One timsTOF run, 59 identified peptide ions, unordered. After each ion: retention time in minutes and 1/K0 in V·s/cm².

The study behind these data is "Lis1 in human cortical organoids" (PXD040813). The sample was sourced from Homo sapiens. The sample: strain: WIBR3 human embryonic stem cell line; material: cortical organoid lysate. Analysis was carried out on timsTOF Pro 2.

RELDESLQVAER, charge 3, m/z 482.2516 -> 1/K0 0.792, RT 28.2 min
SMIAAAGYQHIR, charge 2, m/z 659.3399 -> 1/K0 0.958, RT 27.6 min
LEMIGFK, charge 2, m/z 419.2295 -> 1/K0 0.720, RT 45.4 min
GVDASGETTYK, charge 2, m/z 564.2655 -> 1/K0 0.844, RT 11.5 min
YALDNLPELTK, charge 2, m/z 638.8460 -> 1/K0 0.911, RT 55.1 min
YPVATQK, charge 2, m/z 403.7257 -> 1/K0 0.723, RT 8.0 min
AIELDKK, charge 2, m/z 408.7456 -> 1/K0 0.719, RT 6.6 min
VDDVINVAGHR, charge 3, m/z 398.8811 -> 1/K0 0.696, RT 23.7 min
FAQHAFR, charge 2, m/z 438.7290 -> 1/K0 0.777, RT 9.5 min
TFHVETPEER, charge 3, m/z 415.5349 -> 1/K0 0.707, RT 21.0 min
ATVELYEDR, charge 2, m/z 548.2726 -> 1/K0 0.850, RT 26.4 min
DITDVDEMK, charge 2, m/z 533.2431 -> 1/K0 0.829, RT 29.3 min
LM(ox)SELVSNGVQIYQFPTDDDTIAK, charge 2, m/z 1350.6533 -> 1/K0 1.295, RT 69.6 min
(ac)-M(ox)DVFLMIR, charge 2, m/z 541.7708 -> 1/K0 0.852, RT 79.1 min
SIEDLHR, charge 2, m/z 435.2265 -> 1/K0 0.739, RT 30.6 min
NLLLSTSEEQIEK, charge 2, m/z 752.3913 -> 1/K0 0.982, RT 46.4 min
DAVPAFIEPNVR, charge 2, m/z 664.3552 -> 1/K0 0.913, RT 55.1 min
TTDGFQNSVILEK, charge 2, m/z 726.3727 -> 1/K0 0.955, RT 42.5 min
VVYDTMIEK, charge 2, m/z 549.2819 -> 1/K0 0.837, RT 33.7 min
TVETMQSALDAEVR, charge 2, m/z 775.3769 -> 1/K0 0.988, RT 46.2 min
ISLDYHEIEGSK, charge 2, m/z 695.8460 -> 1/K0 0.952, RT 40.0 min
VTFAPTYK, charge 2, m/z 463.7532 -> 1/K0 0.787, RT 28.2 min
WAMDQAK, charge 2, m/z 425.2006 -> 1/K0 0.751, RT 16.9 min
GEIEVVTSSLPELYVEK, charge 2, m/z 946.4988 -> 1/K0 1.081, RT 70.1 min
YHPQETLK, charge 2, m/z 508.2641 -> 1/K0 0.844, RT 8.4 min
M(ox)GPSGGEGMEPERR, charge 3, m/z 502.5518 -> 1/K0 0.709, RT 8.9 min
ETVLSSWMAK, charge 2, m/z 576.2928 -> 1/K0 0.859, RT 51.1 min
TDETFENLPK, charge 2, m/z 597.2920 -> 1/K0 0.872, RT 34.4 min
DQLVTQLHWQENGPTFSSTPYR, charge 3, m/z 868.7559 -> 1/K0 0.943, RT 60.5 min
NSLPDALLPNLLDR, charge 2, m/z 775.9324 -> 1/K0 0.992, RT 76.3 min
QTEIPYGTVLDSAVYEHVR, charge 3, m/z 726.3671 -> 1/K0 0.927, RT 61.0 min
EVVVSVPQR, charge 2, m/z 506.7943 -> 1/K0 0.803, RT 27.6 min
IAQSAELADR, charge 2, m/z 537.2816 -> 1/K0 0.808, RT 15.2 min
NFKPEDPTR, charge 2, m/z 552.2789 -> 1/K0 0.841, RT 11.3 min
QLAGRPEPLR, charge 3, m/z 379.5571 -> 1/K0 0.754, RT 14.4 min
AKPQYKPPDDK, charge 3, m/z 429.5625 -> 1/K0 0.741, RT 4.1 min
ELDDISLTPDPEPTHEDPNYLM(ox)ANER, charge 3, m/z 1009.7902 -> 1/K0 0.986, RT 57.2 min
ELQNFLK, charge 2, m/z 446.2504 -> 1/K0 0.789, RT 37.0 min
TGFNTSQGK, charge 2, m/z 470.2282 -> 1/K0 0.755, RT 6.1 min
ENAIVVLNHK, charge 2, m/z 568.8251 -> 1/K0 0.878, RT 22.1 min
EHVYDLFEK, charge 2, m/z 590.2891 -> 1/K0 0.880, RT 40.6 min
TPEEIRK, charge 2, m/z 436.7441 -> 1/K0 0.756, RT 3.8 min
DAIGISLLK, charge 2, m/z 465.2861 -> 1/K0 0.780, RT 57.4 min
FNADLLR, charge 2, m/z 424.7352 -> 1/K0 0.751, RT 38.6 min
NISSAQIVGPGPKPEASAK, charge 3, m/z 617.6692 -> 1/K0 0.872, RT 27.7 min
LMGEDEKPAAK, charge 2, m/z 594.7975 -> 1/K0 0.872, RT 9.9 min
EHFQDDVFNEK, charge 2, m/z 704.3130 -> 1/K0 0.939, RT 30.0 min
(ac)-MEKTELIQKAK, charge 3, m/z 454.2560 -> 1/K0 0.727, RT 25.0 min
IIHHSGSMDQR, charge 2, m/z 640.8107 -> 1/K0 0.913, RT 4.0 min
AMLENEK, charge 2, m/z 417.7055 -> 1/K0 0.740, RT 7.7 min
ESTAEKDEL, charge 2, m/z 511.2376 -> 1/K0 0.798, RT 9.9 min
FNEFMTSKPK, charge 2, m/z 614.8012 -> 1/K0 0.918, RT 20.8 min
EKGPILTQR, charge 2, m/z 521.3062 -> 1/K0 0.833, RT 9.4 min
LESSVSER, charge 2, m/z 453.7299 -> 1/K0 0.782, RT 7.3 min
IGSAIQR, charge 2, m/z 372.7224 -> 1/K0 0.696, RT 8.2 min
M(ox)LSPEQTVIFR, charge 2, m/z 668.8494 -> 1/K0 0.917, RT 48.2 min
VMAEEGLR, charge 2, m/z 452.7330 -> 1/K0 0.801, RT 16.6 min
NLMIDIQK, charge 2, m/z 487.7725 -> 1/K0 0.819, RT 41.4 min
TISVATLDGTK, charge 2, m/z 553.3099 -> 1/K0 0.835, RT 35.1 min